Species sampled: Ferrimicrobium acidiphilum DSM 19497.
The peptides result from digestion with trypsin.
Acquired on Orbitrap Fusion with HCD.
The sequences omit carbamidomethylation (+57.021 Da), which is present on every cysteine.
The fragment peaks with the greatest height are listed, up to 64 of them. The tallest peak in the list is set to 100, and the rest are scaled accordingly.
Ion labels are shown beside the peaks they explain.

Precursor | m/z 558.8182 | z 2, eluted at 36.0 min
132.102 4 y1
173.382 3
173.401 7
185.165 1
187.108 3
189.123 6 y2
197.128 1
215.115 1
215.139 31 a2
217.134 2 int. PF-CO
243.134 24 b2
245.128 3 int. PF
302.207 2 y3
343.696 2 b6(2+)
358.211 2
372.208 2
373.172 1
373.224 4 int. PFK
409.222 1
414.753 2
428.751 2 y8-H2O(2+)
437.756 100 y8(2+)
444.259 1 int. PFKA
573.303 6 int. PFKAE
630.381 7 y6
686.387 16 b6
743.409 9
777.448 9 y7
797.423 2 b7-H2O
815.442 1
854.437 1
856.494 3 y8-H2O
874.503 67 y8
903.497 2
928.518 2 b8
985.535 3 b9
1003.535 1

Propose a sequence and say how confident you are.
LEPFKAELGL
Chance of being right: 99%

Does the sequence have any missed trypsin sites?
1: after K5.

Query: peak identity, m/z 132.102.
m/z 132.102 = y1; the last residue (L), charge 1+.

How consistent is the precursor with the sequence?
m/z calculated: 558.8186. Resulting error: -0.7 ppm.

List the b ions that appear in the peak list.
b2, b6, b8 and b9.